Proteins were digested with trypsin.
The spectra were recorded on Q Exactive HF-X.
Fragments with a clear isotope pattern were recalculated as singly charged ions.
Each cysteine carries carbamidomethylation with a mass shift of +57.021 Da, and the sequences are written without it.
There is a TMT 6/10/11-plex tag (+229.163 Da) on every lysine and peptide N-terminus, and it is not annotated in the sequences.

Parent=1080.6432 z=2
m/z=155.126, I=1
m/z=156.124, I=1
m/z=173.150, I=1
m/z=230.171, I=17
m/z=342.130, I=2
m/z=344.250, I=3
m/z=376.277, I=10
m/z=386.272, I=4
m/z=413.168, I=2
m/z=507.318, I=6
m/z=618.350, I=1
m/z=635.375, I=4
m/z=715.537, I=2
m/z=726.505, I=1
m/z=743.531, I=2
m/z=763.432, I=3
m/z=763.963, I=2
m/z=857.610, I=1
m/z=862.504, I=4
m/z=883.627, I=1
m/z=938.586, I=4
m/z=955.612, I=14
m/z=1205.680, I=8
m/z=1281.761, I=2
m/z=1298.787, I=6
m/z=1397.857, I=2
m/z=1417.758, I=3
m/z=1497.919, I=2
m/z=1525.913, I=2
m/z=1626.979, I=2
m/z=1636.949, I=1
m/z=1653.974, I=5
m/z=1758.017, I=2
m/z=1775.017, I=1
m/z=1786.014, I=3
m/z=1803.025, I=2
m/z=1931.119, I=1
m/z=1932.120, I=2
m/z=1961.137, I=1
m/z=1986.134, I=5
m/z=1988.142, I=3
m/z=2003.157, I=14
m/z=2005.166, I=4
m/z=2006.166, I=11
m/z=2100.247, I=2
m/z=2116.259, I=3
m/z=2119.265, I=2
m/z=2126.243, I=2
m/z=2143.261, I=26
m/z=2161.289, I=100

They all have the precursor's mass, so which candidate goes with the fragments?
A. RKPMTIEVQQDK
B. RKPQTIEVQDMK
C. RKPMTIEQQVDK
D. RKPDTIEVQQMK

D
b and y ions matched to peaks: 5 for A, 7 for B, 5 for C and 15 for D.

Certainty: 99%
Peak identities: y1 (376.277), y2 (507.318), y3 (635.375), y4 (763.432), y5 (862.504), y8 (1205.680), y10 (1417.758), y11 (1775.017), b1 (386.272), b2 (743.531), b4 (955.612), b7 (1298.787), b8 (1397.857), b9 (1525.913), b10 (1653.974), y3-NH3 (618.350), b2-NH3 (726.505), b4-NH3 (938.586), b7-NH3 (1281.761), b10-NH3 (1636.949), a2 (715.537), a9 (1497.919), cleaved tag (230.171)